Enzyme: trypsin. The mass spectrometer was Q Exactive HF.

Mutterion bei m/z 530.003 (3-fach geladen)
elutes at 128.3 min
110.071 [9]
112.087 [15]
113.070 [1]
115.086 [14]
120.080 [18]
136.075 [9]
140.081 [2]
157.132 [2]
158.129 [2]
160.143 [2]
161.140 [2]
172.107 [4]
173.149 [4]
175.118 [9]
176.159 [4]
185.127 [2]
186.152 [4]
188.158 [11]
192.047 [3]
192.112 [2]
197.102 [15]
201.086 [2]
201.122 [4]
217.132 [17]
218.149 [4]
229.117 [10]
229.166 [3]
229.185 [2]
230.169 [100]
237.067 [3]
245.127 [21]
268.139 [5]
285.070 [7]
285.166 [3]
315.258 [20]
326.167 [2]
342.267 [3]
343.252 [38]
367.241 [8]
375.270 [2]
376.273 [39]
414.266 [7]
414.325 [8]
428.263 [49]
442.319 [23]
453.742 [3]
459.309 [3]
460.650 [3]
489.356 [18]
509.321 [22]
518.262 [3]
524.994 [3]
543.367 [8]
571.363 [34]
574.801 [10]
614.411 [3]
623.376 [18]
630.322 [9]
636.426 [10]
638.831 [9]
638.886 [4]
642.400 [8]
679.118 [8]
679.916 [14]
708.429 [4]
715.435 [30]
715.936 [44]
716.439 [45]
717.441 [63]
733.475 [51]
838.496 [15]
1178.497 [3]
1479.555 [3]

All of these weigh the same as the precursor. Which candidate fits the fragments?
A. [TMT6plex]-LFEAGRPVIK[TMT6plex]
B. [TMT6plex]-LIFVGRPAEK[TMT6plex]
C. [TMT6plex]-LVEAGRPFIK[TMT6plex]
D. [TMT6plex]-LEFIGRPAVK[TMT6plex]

C
b and y ions matched: 4 for A, 3 for B, 12 for C and 3 for D.

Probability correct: 0.99
Assigned peaks: imm. R-NH3 at 112.087, imm. F at 120.080, internal-EA at 201.086, internal-VE-CO at 201.122, internal-PF-CO at 217.132, internal-VE at 229.117, whole tag at 230.169, internal-PF at 245.127, internal-AGR at 285.166, a1 at 315.258, b1 at 343.252, y4++ at 367.241, y1 at 376.273, a2 at 414.325, b6++ at 428.263, b2 at 442.319, y2 at 489.356, y7++ at 509.321, a3 at 543.367, b3 at 571.363, y9++ at 623.376, y3 at 636.426, b4 at 642.400, y4 at 733.475, b6-NH3 at 838.496